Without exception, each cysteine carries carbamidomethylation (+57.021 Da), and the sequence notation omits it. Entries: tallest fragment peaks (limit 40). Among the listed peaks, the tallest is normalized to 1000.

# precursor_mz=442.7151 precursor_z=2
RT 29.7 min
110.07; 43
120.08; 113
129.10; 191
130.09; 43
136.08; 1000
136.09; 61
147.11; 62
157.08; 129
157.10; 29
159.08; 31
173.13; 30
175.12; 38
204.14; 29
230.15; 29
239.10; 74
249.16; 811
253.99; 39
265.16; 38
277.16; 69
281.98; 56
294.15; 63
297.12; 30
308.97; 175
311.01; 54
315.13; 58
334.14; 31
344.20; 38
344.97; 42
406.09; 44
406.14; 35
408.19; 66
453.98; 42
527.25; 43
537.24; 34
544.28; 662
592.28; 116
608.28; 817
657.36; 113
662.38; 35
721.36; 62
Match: YIAENM[+15.9949]K 99%
Modifications: oxidation on M6; Theoretical neutral mass: 883.4110 Da; Error: +5.3 ppm; Share of listed intensity explained: 74%; Backbone bonds with an ion: 6 of 6; Source protein: Neuronal acetylcholine receptor subunit alpha-3 (CHRNA3, P32297); Order taken from the database: none
Peaks accounted for: 129.10 [y1-H2O] | 130.09 [y1-NH3] | 136.08 [Y immonium] | 147.11 [y1] | 230.15 [y2-CH4SO] | 249.16 [a2] | 277.16 [b2] | 294.15 [y2] | 297.12 [internal-AEN-H2O] | 315.13 [internal-AEN] | 344.20 [y3-CH4SO] | 408.19 [y3] | 537.24 [y4] | 544.28 [y5-CH4SO] | 608.28 [y5] | 721.36 [y6]

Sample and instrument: Sample species: Homo sapiens. Digested with trypsin. Fragmentation: HCD.